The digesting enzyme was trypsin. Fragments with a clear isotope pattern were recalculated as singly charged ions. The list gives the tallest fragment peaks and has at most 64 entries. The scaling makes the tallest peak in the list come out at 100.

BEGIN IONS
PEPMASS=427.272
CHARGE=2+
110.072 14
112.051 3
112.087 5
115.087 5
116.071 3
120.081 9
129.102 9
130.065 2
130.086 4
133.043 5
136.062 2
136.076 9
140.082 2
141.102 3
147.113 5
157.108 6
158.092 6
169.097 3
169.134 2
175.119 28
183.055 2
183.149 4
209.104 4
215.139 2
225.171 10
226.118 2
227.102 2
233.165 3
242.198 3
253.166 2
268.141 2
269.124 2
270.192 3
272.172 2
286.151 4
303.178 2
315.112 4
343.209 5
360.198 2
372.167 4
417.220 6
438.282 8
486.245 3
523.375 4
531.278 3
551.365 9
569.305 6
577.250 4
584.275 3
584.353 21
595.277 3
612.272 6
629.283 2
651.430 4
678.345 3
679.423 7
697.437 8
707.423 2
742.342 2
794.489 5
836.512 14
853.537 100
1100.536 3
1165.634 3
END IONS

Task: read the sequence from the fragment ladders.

The neutral mass is 852.529 Da for the 2+ precursor at m/z 427.272.

In the y series, reading runs from the C-terminus and begins at water plus a proton (19.018):
y1 175.119: +156.101 = R
y2 303.178: +128.059 = Q
y(n) 584.353: +281.175 = a stretch of undetermined residues
y(n) 697.437: +113.084 = L/I
Beyond the last y ion, up to the whole peptide (MH+): 156.10 = R

b ladder, read from the N-terminal end, beginning with a proton (1.007):
b2 270.192: +269.185 = tentatively L/I + R, order unknown
b4 438.282: +168.090 = tentatively A + P, order unknown
b5 551.365: +113.083 = L/I
b6 679.423: +128.058 = Q
From the final b ion to the full peptide (MH+, water subtracted): 156.10 = R

What the steps support is RL{168.090}LQR; they leave the rest open. L = Leu or Ile.

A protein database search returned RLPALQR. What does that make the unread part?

168.090 Da is PA, whose residues add up to 168.090.
Total: 852.529 Da calculated, 852.529 Da from the precursor.

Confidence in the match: 0.98
Explained peaks:
mz,ion
175.119,y1
303.178,y2
584.353,y5
697.437,y6
270.192,b2
438.282,b4
551.365,b5
679.423,b6
157.108,y1-18
158.092,y1-17
286.151,y2-17
253.166,b2-17
242.198,a2
523.375,a5
651.430,a6
853.537,precursor
112.087,immonium R-17